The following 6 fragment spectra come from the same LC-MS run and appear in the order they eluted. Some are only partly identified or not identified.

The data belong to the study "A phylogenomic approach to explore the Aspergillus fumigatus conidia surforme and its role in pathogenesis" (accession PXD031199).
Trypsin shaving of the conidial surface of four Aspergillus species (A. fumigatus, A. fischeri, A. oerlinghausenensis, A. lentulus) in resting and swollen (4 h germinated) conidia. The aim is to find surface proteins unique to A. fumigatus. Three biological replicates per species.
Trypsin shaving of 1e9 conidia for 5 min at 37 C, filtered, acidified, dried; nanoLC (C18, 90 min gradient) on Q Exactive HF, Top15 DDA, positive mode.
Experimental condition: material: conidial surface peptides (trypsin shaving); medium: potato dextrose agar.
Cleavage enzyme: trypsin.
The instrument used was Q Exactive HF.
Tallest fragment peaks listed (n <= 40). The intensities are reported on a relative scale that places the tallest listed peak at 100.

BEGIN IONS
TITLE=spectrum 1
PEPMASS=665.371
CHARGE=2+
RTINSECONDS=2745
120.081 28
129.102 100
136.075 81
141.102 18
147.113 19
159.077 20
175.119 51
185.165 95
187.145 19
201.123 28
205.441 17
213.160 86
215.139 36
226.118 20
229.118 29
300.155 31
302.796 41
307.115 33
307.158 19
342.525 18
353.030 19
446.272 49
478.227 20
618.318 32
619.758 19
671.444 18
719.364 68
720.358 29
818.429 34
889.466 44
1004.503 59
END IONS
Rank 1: IVIDAVTGDTAVR (0.99)
Modifications: none | Theoretical neutral mass: 1328.7300 Da | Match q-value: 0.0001 | Neutral mass: 1328.727 Da
Fragment assignments:
y1+ +R 175.119
y4+ +TAV 446.272
y6+ +GD 618.318
y7+ +T 719.364
y8+ +V 818.429
y9+ +A 889.466
y10+ +D 1004.503
b2+ +IV 213.160
a2+ 185.165
int TG 159.077
int VT 201.123
int ID 229.118
int IDA 300.155

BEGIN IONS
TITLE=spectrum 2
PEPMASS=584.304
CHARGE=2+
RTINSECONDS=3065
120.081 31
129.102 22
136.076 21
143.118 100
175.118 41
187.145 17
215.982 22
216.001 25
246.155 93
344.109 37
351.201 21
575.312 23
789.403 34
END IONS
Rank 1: KATEYTDLAR (0.80); anything else (0.20)
Neutral mass: 1166.593 Da
Fragment assignments:
y1+ +R 175.118
y2+ +A 246.155
y5+ +TDL 575.312
imm. Y 136.076

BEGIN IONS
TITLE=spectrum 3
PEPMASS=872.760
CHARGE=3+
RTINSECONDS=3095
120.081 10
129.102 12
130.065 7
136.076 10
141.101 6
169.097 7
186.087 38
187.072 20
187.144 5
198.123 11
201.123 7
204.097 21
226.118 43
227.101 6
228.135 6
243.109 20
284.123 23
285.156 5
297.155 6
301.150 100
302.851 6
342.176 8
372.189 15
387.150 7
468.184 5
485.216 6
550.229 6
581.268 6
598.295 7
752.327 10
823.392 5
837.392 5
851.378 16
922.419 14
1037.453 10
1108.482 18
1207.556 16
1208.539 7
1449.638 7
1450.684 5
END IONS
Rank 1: DGVDVEHVADAVNAGVLGNANQVAPQG (0.90)
Modifications: none | Theoretical neutral mass: 2615.2576 Da | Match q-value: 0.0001 | Neutral mass: 2615.258 Da
Fragment assignments:
y2+ +QG 204.097
y3+ +P 301.150
y4+ +A 372.189
b4+ 387.150
b7+ +VEH 752.327
b8+ +V 851.378
b9+ +A 922.419
b10+ +D 1037.453
b11+ +A 1108.482
b12+ +V 1207.556
b15+ +NAG 1449.638
y2-H2O+ 186.087
y2-NH3+ 187.072
y3-NH3+ 284.123
a8+ 823.392
int AP-CO 141.101
int AP 169.097
int PQ-CO 198.123
int PQ 226.118
int QV 228.135
int NQ 243.109
int AVN 285.156
int APQ 297.155
int NQV 342.176

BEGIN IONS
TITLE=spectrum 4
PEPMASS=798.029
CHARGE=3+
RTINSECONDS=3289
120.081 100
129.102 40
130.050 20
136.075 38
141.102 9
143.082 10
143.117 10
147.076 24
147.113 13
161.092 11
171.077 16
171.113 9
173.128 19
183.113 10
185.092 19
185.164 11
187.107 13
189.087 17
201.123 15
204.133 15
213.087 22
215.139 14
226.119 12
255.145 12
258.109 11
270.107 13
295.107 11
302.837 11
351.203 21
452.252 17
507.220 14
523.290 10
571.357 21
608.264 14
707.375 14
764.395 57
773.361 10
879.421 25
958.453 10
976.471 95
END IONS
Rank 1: STSTDAGNFAM[Oxidation]FGIPDGPSATFGK (0.90)
Modifications: oxidation on M11 | Theoretical neutral mass: 2391.0689 Da | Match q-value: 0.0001 | Neutral mass: 2391.065 Da
Fragment assignments:
y1+ +K 147.113
y2+ +G 204.133
y3+ +F 351.203
y4+ +T 452.252
y5+ +A 523.290
y7+ +PS 707.375
y8+ +G 764.395
y9+ +D 879.421
y10+ +P 976.471
b2+ +ST 189.087
y1-H2O+ 129.102
y2-NH3+ 187.107
y10-H2O+ 958.453
b2-H2O+ 171.077
b3-H2O+ 258.109
a2+ 161.092
int GI-CO 143.117
int GI 171.113
int PS 185.092
int PD 213.087
int PDG 270.107
imm. F 120.081

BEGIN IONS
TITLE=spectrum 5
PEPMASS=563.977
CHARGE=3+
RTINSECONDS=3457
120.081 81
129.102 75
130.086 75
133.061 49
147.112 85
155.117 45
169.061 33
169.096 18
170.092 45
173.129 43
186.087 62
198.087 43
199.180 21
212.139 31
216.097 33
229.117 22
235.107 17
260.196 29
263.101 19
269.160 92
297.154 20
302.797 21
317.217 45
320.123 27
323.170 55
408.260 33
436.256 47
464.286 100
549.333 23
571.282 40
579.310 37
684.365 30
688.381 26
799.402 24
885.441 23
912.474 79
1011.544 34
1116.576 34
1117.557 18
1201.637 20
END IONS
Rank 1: GGTVLDRADLIDFGLK (0.99)
Modifications: none | Theoretical neutral mass: 1688.9097 Da | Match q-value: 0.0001 | Neutral mass: 1688.909 Da
Fragment assignments:
y1+ +K 147.112
y2+ +L 260.196
y3+ +G 317.217
y4+ +F 464.286
y5+ +D 579.310
y12++ 688.381
b3+ +GGT 216.097
b9+ 885.441
y1-H2O+ 129.102
y1-NH3+ 130.086
b3-H2O+ 198.087
b4-H2O+ 297.154
int DFG 320.123
imm. F 120.081

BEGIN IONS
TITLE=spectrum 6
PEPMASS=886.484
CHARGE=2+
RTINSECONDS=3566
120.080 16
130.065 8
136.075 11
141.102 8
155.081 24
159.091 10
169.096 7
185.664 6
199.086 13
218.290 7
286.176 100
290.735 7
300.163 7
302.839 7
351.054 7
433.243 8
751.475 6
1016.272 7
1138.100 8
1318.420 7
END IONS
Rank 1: GKNIVIATGSEATPFPGL (0.60); anything else (0.40)
Neutral mass: 1770.953 Da
Fragment assignments:
y3+ +PGL 286.176
y4+ +F 433.243
b3+ +GKN 300.163
b2-NH3+ 169.096
int PG 155.081
imm. F 120.080